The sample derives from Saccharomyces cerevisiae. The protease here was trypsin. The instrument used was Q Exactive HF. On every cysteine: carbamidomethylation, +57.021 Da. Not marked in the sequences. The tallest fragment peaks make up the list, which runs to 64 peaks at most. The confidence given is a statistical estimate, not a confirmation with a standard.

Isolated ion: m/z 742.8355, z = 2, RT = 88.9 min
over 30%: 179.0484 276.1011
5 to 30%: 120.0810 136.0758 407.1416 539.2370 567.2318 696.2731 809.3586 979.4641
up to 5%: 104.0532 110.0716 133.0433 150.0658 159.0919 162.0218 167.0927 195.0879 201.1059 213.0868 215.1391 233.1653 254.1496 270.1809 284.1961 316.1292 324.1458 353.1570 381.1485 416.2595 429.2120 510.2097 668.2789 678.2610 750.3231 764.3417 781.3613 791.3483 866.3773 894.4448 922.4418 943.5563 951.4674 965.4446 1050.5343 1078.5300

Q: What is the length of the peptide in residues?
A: The peptide has 13 residues.

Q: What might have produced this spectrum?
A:
  GEGHWEILGVMPC: 99%

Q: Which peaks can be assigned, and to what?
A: [(104.0532, "imm. M"), (110.0716, "imm. H"), (133.0433, "imm. C(cam)"), (159.0919, "imm. W"), (167.0927, "internal GH-CO"), (179.0484, "y1"), (195.0879, "internal GH"), (270.1809, "internal LGV"), (276.1011, "y2"), (284.1961, "internal ILG"), (316.1292, "internal WE"), (324.1458, "internal HW"), (353.1570, "a4"), (381.1485, "b4"), (407.1416, "y3"), (429.2120, "internal WEI"), (510.2097, "internal EGHW"), (539.2370, "a5"), (567.2318, "b5"), (668.2789, "a6"), (678.2610, "b6-H2O"), (696.2731, "b6"), (781.3613, "a7"), (791.3483, "b7-H2O"), (809.3586, "b7"), (894.4448, "a8"), (922.4418, "b8"), (951.4674, "a9"), (979.4641, "b9"), (1050.5343, "a10"), (1078.5300, "b10")]

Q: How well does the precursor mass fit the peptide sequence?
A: Referenced to the computed m/z of 742.8367, the error is -1.6 ppm.

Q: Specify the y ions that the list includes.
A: y1, y2 and y3.

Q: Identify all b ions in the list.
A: b4, b5, b6, b7, b8, b9 and b10.